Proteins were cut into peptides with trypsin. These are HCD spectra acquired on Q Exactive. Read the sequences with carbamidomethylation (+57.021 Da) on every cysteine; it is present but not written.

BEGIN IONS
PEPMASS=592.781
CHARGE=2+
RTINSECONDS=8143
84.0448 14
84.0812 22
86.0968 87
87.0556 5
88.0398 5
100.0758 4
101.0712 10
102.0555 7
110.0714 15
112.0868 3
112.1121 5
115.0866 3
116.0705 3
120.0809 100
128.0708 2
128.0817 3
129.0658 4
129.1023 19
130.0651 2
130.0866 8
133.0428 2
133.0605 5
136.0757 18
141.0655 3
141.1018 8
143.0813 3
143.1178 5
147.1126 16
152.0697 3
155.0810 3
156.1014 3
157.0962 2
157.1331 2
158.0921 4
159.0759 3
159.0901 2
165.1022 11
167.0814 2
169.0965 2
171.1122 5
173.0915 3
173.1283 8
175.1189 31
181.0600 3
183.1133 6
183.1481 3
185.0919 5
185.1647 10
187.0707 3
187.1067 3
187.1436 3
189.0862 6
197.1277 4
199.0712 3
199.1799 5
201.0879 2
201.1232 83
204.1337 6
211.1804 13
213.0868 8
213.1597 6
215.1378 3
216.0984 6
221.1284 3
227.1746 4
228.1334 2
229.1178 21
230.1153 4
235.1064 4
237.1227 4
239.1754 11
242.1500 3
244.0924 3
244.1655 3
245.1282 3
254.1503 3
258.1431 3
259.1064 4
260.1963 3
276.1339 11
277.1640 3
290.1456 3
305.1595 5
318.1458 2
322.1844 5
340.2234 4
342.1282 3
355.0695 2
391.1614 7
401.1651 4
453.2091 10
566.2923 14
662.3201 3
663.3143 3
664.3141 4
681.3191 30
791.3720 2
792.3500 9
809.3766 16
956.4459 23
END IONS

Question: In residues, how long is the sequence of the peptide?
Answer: Residues: 9.

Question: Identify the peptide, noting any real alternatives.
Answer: DIFQDIYDR
Confidence in the match: 99%

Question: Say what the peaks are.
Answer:
ion	m/z
immonium Q-17	84.0448
immonium L/I	86.0968
a1	88.0398
immonium Q	101.0712
immonium R-17	112.0868
immonium F	120.0809
immonium Y	136.0757
y1-17	158.0921
y1	175.1189
a2	201.1232
internal QD-28	216.0984
b2	229.1178
internal QD	244.0924
internal FQ	276.1339
y2	290.1456
internal FQD	391.1614
y3	453.2091
y4	566.2923
y5-18	663.3143
y5	681.3191
y6-18	791.3720
y6-17	792.3500
y6	809.3766
y7	956.4459